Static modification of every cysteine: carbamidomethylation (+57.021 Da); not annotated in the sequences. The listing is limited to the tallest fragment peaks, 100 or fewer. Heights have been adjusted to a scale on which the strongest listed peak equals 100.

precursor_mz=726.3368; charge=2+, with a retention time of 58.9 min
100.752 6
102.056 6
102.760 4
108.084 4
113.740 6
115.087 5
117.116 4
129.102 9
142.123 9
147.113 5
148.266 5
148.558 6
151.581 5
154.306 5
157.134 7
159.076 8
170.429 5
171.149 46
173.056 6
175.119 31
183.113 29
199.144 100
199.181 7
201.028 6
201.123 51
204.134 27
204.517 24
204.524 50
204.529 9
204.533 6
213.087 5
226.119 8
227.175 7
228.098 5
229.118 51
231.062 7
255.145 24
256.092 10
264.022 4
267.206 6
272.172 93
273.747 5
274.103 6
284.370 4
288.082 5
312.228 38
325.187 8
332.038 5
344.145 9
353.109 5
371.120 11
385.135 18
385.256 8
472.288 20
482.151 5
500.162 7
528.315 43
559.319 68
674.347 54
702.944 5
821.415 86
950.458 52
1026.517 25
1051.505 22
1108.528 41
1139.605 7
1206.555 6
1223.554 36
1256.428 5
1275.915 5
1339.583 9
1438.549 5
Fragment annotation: {"102.056": "imm E", "159.076": "internal GT", "173.056": "internal DG", "175.119": "y1", "201.123": "a2", "229.118": "b2", "231.062": "internal DD", "255.145": "y2-NH3", "256.092": "internal DGT-H2O", "272.172": "y2", "274.103": "internal DGT", "288.082": "internal DDG", "344.145": "b3", "385.256": "y3", "472.288": "y4", "559.319": "y5", "674.347": "y6", "821.415": "y7", "950.458": "y8", "1051.505": "y9", "1108.528": "y10", "1223.554": "y11"}
Shortlist:
- LDDGTEFDSSIPR (99%)
Modifications: none | Order taken from the database: L1-D2

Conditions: For digestion, trypsin was used. Data acquired on Q Exactive.